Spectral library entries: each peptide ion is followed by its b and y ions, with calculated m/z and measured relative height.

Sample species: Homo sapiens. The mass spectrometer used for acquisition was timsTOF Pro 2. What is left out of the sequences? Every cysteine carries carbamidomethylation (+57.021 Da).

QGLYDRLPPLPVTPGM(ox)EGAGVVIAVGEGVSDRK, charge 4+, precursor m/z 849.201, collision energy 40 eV
1) {303.21, 67} [y2+]
2) {418.24, 34} [y3+]
3) {423.73, 53} [b7++]
4) {424.22, 62} [y8++]
5) {462.23, 9} [b4+]
6) {472.25, 64} [b8++]
7) {505.27, 65} [y4+]
8) {509.27, 54} [y10++]
9) {520.78, 28} [b9++]
10) {577.32, 100} [b10++]
11) {604.34, 18} [y5+]
12) {615.35, 34} [y12++]
13) {625.85, 53} [b11++]
14) {661.36, 8} [y6+]
15) {675.38, 35} [b12++]
16) {693.39, 27} [y14++]
17) {733.36, 50} [b6+]
18) {774.43, 48} [b14++]
19) {790.41, 29} [y7+]
20) {846.45, 29} [b7+]
21) {847.43, 20} [y8+]
22) {895.46, 24} [y18++]
23) {923.97, 33} [y19++]
24) {940.98, 38} [b17++]
25) {943.50, 37} [b8+]
26) {946.50, 20} [y9+]
27) {969.49, 24} [b18++]
28) {972.50, 32} [y20++]
29) {1017.53, 27} [y10+]
30) {1023.02, 18} [y21++]
31) {1072.55, 19} [y22++]
32) {1121.08, 47} [y23++]
33) {1130.62, 8} [y11+]
34) {1132.59, 27} [b22++]
35) {1153.64, 20} [b10+]
36) {1226.15, 35} [y25++]
37) {1229.68, 19} [y12+]
38) {1349.76, 34} [b12+]
39) {1385.77, 45} [y14+]
40) {1450.81, 8} [b13+]

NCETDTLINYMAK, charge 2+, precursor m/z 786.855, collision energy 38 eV
1) {218.15, 47} [y2+]
2) {275.08, 54} [b2+]
3) {349.19, 33} [y3+]
4) {404.12, 37} [b3+]
5) {505.17, 55} [b4+]
6) {512.25, 86} [y4+]
7) {620.20, 19} [b5+]
8) {626.30, 100} [y5+]
9) {721.25, 23} [b6+]
10) {739.38, 83} [y6+]
11) {834.33, 43} [b7+]
12) {852.46, 23} [y7+]
13) {947.41, 8} [b8+]
14) {953.51, 10} [y8+]
15) {1061.46, 30} [b9+]
16) {1068.54, 51} [y9+]
17) {1169.59, 93} [y10+]
18) {1298.63, 45} [y11+]

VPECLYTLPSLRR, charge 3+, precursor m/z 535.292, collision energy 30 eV
1) {371.24, 58} [y6++]
2) {421.76, 100} [y7++]
3) {503.30, 62} [y8++]
4) {531.34, 29} [y4+]
5) {559.84, 31} [y9++]
6) {628.39, 67} [y5+]
7) {639.85, 17} [y10++]
8) {704.37, 68} [y11++]
9) {741.47, 17} [y6+]
10) {752.90, 17} [y12++]
11) {842.52, 36} [y7+]
12) {1005.58, 8} [y8+]